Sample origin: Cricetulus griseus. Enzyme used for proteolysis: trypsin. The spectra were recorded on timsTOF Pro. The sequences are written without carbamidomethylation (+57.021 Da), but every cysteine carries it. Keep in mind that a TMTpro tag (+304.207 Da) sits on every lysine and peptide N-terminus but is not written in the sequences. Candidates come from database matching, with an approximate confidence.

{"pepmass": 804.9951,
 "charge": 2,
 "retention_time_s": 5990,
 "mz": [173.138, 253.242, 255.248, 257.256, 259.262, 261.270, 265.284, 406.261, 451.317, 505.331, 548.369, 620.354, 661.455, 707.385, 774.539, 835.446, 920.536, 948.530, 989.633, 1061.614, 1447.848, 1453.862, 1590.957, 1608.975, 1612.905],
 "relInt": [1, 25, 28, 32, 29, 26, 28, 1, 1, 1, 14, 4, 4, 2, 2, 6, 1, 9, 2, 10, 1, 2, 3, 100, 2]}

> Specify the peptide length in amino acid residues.
Residues: 9.

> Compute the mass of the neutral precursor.
Applying (m/z − 1.00728) × 2 yields 1607.976 Da.

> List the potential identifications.
* TVDSQLLPK (prob. 99%)

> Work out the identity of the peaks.
b1 406.26
y1 451.32
b2 505.33
y2 548.37
b3 620.35
y3 661.46
b4 707.39
y4 774.54
b5 835.45
a6 920.54
b6 948.53
y6 989.63
b7 1061.61
prec 1608.98

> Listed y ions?
y1, y2, y3, y4 and y6.

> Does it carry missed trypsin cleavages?
No.